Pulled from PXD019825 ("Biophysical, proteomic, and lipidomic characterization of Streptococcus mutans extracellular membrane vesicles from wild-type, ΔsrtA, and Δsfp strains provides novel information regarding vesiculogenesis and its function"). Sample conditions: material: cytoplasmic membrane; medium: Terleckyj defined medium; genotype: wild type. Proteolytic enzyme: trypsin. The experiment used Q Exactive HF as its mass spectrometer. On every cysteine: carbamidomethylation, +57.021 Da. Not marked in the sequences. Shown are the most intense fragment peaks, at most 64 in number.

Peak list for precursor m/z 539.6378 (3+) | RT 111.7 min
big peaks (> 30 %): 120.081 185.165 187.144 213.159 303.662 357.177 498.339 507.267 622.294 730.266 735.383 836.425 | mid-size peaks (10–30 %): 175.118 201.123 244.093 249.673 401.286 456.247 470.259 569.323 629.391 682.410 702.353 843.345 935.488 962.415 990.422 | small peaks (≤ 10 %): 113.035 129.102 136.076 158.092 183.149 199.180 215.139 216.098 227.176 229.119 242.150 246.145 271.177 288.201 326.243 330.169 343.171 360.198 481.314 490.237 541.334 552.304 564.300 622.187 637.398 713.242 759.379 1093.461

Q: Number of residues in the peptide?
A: Residues: 14.

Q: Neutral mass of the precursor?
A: In daltons, 1615.892, from (m/z − 1.00728) × 3.

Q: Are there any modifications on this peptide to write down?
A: None.

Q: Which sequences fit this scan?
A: VLLDQLVTIDFNAR
Confidence: 0.99

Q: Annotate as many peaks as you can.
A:
622.294 → y5
836.425 → y7
507.267 → y4
120.081 → F immonium
185.165 → a2
357.177 → internal LDQ
735.383 → y6
187.144 → internal TI-CO
213.159 → b2
175.118 → y1
569.323 → b5
244.093 → internal DQ
935.488 → y8
682.410 → b6
470.259 → internal LLDQ
456.247 → internal DQLV
201.123 → internal VT
343.171 → y3-NH3
242.150 → internal QL
227.176 → internal LL
360.198 → y3
158.092 → y1-NH3
216.098 → internal DQ-CO
229.119 → internal LD
490.237 → y4-NH3
199.180 → internal LL-CO
552.304 → b5-NH3
326.243 → b3
215.139 → internal TI
541.334 → a5